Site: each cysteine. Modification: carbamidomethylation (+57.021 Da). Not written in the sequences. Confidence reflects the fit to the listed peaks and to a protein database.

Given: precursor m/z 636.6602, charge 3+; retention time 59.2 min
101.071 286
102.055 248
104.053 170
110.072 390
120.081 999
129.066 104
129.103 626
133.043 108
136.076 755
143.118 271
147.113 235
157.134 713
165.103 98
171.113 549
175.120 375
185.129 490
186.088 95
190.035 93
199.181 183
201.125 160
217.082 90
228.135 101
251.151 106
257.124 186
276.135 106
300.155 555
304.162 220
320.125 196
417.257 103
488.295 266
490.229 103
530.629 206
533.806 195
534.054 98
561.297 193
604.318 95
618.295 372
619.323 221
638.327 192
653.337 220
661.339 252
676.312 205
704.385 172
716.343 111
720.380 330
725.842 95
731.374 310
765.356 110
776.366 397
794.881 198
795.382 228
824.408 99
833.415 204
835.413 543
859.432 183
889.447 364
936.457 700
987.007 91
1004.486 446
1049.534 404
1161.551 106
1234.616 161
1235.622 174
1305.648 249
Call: LADFGVAGQLTDTMAKRN
Certainty: secure, 99%
Next best: none close
Precursor error: +0.9 ppm | Bond coverage: 12 of 17 | Precursor neutral mass: 1906.959 Da
Assignments:
  120.08 F immonium
  157.13 a2
  936.46 y8
  300.16 b3
  171.11 VA internal
  835.41 y7
  185.13 b2
  1049.53 y9
  889.45 y17-NH3^2
  720.38 y6
  731.37 b8
  101.07 Q immonium
  143.12 VA-CO internal
  488.30 y4
  1305.65 y12
  619.32 y5
  653.34 y12^2
  320.13 DFG internal
  257.12 AGQ internal
  859.43 b9
  1235.62 y11 isotope
  104.05 M immonium
  1234.62 y11
  129.07 AG internal
  417.26 y3
  228.14 GVA internal
  186.09 GQ internal
  217.08 TD internal

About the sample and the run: Biological source: Homo sapiens. Tryptic digests of Jurkat lysates; K-GG peptide immunoprecipitation with crosslinked antibody; offline basic reversed-phase fractionation (8 fractions) for SILAC samples; LC-MS/MS on Q Exactive. Sample conditions: extract: K-GG peptide immunoprecipitation; treatment: none. Note that fragmentation was by HCD.